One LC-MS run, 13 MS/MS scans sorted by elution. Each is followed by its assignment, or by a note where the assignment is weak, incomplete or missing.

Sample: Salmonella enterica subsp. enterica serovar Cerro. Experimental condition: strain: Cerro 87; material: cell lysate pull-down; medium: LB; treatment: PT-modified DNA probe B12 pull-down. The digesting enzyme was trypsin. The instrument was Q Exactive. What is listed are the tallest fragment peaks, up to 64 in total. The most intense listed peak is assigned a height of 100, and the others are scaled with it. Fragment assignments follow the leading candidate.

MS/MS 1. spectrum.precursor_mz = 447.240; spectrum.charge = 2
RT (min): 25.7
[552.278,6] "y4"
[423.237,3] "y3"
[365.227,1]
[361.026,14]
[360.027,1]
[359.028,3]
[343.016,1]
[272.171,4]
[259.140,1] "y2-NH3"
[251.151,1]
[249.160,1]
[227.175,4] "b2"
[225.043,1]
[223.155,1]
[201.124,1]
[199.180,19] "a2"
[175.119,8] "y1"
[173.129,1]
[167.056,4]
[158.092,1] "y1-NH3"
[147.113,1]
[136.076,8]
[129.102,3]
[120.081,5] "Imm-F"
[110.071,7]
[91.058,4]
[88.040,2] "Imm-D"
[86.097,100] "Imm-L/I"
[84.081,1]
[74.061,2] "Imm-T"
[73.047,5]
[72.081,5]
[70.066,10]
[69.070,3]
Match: ILDEFTR
Estimated probability: 40%
Other candidates: other 60%

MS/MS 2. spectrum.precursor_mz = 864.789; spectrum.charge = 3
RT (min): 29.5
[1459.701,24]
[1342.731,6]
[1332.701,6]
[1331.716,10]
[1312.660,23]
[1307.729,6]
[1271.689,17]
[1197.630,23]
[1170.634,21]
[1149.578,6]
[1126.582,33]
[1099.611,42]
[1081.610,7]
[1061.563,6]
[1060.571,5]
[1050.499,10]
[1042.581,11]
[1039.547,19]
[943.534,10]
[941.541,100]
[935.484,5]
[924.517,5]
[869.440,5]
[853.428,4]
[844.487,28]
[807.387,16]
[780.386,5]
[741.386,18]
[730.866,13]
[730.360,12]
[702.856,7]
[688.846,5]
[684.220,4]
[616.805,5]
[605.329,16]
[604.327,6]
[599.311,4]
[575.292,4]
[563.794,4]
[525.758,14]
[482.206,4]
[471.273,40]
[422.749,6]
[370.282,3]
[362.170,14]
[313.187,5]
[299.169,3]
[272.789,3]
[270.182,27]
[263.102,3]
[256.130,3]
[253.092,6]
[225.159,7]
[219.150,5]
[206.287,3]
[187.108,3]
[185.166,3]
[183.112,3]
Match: unidentified

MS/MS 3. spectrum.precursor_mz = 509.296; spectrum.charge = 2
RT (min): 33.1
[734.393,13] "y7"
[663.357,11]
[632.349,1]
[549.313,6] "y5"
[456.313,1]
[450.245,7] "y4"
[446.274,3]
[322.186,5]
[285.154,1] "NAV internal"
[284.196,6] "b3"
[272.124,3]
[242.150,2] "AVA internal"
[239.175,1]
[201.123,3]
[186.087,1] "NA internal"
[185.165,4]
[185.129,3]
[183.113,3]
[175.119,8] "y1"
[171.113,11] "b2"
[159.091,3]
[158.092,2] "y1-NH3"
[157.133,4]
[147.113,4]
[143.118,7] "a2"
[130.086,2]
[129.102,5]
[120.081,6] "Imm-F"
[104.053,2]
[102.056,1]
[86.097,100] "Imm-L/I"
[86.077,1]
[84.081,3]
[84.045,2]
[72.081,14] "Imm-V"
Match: GLINAVAFGR
Estimated probability: 70%
Other candidates: other 30%

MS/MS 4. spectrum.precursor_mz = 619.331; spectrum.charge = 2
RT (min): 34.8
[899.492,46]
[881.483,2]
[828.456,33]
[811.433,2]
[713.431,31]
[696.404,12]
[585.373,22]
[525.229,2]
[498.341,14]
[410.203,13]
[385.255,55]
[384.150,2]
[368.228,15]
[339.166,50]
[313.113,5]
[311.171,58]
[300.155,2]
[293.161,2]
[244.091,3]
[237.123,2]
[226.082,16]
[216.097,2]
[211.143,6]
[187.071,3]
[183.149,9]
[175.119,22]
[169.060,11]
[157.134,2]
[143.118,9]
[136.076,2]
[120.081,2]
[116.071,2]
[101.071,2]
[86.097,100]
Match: not identified

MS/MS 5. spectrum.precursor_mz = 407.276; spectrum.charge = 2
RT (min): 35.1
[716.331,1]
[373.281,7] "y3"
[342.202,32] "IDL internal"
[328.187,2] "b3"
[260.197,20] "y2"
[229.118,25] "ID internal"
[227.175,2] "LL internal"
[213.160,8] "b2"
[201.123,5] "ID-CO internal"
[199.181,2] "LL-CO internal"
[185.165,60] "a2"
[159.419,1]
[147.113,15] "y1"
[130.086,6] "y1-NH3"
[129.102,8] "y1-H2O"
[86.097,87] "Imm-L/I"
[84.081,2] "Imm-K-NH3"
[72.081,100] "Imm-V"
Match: VIDLLIK
Estimated probability: 75%
Other candidates: other 25%

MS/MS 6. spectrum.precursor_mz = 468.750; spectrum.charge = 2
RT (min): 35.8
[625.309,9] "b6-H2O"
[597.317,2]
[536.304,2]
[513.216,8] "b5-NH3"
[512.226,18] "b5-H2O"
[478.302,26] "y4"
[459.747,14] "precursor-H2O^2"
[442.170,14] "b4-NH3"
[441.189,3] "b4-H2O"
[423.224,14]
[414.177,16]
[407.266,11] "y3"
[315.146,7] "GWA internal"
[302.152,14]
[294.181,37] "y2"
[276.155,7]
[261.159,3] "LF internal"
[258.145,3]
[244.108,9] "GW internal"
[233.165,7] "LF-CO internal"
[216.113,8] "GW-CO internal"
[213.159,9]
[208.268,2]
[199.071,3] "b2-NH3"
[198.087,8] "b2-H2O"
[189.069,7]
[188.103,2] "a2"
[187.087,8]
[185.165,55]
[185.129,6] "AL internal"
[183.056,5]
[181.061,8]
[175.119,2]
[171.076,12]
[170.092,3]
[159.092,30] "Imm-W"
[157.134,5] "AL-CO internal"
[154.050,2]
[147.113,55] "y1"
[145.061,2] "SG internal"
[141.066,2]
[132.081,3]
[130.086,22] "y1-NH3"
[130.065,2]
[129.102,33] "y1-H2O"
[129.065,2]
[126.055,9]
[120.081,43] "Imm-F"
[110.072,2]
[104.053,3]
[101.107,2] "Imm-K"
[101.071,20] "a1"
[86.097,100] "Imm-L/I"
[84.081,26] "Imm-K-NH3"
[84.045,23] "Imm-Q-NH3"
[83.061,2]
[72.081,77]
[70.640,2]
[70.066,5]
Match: QSGWALFK
Estimated probability: 80%
Other candidates: other 20%

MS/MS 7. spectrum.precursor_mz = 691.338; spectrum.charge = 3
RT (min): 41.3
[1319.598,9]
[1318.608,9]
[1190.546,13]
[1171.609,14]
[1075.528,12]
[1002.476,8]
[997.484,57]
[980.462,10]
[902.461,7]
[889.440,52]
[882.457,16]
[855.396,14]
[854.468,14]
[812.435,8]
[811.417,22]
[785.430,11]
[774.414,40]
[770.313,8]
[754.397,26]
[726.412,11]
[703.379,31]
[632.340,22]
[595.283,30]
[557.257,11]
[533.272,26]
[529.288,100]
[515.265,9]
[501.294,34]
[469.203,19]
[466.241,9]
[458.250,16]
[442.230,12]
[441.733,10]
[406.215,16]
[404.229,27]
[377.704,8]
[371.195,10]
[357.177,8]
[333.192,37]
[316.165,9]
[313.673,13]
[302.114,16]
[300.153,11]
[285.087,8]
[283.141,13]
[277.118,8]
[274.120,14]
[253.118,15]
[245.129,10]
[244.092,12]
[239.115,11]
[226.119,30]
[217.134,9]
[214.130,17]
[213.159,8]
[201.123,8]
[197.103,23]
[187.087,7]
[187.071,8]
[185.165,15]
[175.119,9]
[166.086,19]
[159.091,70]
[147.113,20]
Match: no reliable match

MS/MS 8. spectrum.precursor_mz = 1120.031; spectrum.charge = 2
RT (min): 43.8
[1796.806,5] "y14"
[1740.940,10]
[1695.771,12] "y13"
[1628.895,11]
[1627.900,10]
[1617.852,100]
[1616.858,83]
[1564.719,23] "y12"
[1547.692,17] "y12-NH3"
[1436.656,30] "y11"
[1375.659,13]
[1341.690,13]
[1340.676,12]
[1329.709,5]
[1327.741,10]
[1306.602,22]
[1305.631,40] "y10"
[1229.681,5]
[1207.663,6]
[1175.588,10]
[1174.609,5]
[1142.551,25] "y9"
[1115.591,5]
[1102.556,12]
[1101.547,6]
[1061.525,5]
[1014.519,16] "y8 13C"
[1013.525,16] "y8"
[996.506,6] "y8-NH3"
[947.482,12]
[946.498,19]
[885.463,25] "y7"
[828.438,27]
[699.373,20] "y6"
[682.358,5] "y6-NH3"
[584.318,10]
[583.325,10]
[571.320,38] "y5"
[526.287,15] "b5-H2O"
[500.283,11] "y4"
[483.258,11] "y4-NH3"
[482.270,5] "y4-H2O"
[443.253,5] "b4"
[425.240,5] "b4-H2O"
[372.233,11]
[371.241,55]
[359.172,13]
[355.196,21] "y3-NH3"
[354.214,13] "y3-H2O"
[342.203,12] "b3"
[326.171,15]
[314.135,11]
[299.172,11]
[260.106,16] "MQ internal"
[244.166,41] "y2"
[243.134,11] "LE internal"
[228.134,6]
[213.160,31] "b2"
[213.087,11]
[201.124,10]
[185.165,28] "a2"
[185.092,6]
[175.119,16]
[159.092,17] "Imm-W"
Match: VLETTMQMYEQWQAQQPK
Estimated probability: 99%
Other candidates: none
Mods: none | Elemental formula: C98H151N25O31S2

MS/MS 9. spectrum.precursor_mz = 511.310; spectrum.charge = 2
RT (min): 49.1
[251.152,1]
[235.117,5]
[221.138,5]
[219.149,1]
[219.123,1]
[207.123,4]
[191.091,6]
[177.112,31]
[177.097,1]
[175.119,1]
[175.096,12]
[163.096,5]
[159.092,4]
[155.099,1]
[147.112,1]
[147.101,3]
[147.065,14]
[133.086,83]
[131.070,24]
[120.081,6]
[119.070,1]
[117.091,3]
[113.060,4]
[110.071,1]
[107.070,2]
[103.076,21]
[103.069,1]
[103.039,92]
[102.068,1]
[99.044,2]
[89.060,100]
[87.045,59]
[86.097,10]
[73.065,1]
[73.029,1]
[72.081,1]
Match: unassigned

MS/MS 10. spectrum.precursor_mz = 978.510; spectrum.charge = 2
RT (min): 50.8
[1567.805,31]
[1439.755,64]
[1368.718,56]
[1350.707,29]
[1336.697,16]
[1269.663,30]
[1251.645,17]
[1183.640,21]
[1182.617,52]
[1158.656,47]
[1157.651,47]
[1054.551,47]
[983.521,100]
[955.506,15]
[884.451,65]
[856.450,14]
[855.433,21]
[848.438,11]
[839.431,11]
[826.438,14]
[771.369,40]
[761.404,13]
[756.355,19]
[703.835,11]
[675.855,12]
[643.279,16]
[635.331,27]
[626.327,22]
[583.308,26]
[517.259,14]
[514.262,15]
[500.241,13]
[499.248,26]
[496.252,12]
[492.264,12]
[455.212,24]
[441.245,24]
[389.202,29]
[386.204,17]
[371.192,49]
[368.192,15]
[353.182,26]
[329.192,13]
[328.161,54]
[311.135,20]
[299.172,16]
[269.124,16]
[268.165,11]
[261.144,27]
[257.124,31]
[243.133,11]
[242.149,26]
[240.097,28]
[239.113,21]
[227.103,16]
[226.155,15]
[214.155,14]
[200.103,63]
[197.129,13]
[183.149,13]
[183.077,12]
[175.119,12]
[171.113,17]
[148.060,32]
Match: unassigned

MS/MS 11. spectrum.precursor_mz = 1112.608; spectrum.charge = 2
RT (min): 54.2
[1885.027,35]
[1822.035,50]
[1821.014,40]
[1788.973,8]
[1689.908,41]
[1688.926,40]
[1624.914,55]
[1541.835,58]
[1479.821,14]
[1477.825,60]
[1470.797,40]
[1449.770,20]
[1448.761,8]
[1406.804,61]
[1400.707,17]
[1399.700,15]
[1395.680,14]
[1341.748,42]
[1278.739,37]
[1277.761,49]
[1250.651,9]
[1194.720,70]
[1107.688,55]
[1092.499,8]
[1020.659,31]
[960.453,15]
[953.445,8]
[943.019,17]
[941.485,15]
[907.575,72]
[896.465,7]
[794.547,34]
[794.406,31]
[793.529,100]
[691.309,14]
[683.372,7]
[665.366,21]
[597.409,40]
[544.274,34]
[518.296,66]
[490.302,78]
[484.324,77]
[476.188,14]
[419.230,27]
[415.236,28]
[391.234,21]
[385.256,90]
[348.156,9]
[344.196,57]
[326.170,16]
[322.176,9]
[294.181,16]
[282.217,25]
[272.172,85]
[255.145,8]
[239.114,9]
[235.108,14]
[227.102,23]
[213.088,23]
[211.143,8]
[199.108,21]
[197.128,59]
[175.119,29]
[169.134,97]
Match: not identified

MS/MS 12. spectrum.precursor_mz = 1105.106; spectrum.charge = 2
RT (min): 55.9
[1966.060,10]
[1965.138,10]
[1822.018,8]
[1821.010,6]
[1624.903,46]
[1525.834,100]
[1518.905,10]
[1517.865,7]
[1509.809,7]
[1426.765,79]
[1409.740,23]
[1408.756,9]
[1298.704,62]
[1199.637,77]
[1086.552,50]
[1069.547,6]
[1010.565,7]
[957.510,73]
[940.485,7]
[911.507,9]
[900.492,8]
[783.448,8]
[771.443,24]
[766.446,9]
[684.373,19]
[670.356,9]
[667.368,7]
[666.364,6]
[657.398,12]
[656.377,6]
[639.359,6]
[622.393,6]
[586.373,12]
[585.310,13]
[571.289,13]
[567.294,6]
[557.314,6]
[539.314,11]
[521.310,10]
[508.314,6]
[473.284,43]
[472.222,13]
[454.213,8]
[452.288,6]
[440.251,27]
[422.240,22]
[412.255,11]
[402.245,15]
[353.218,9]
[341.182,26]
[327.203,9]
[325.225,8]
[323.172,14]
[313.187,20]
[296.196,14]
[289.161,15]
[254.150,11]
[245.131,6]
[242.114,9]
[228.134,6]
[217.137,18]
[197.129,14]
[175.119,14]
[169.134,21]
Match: none found

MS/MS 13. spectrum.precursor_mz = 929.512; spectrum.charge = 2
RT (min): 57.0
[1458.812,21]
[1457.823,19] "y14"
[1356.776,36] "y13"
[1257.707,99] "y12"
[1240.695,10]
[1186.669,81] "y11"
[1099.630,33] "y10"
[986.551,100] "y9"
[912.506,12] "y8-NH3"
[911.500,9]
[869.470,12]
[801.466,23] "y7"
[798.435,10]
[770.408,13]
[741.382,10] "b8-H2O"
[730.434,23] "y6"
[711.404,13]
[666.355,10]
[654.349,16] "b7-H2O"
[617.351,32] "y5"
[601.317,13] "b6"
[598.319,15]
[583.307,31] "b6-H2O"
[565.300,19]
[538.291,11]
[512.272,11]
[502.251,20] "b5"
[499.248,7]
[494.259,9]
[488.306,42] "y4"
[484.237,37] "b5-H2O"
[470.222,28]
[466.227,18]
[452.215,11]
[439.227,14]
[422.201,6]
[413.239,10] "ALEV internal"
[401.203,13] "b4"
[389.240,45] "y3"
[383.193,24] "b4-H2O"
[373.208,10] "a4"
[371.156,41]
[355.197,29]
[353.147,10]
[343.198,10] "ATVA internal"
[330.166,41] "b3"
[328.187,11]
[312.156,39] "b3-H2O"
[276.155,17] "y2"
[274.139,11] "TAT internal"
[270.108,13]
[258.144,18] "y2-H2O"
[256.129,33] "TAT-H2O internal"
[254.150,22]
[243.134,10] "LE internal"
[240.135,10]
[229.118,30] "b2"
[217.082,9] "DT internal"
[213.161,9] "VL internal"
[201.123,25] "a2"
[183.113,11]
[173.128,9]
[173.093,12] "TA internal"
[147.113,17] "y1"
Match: LDTATVASLGQALEVLEK
Estimated probability: 99%
Other candidates: none
Mods: none | Elemental formula: C81H140N20O29